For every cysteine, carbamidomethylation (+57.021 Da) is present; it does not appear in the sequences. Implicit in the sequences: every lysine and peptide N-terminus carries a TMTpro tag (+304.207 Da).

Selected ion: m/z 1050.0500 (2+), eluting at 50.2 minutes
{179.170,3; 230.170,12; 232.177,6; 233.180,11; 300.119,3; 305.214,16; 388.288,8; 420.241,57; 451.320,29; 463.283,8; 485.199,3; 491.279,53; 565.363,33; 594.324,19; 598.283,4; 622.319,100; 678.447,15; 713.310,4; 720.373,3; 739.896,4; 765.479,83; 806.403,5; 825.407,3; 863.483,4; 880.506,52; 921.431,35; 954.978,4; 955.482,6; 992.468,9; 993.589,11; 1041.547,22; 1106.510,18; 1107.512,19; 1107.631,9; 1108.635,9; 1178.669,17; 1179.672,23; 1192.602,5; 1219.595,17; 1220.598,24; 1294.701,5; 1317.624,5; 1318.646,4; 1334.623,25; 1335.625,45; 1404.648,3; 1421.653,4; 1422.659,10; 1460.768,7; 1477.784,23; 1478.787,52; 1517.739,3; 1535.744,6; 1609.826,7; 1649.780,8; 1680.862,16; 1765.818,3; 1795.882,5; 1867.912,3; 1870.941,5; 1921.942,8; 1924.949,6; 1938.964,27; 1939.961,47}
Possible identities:
* DAMPSDANLN(deam)SINK (0.99)
Monoisotopic mass: 2098.0862 Da
Backbone bonds with an ion: 12 of 13
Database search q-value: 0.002
Protein's organism: Mus musculus
Measured neutral mass: 2098.085 Da
Residues whose order the peaks leave open: P4-S5
Fragment matches: 451.320 -> y1, 565.363 -> y2, 678.447 -> y3, 765.479 -> y4, 880.506 -> y5, 993.589 -> y6, 1107.631 -> y7, 1178.669 -> y8, 1477.784 -> y11, 420.241 -> b1, 491.279 -> b2, 622.319 -> b3, 806.403 -> b5, 921.431 -> b6, 992.468 -> b7, 1106.510 -> b8, 1219.595 -> b9, 1334.623 -> b10, 1421.653 -> b11, 863.483 -> y5-NH3, 463.283 -> a2, 594.324 -> a3, 1041.547 -> parent-NH3^2+, 300.119 -> internal-PSD, 485.199 -> internal-PSDAN, 598.283 -> internal-PSDANL, 305.214 -> intact tag, 1107.512 -> b8 13C, 1108.635 -> y7 13C, 1179.672 -> y8 13C, 1220.598 -> b9 13C

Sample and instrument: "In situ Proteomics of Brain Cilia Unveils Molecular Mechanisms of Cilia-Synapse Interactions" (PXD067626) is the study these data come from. Source species: Mus musculus. Experimental condition: extract: streptavidin-enriched biotinylated proteins; fraction: fraction 4. Proteins were cut into peptides with trypsin. How were the ions fragmented? By HCD.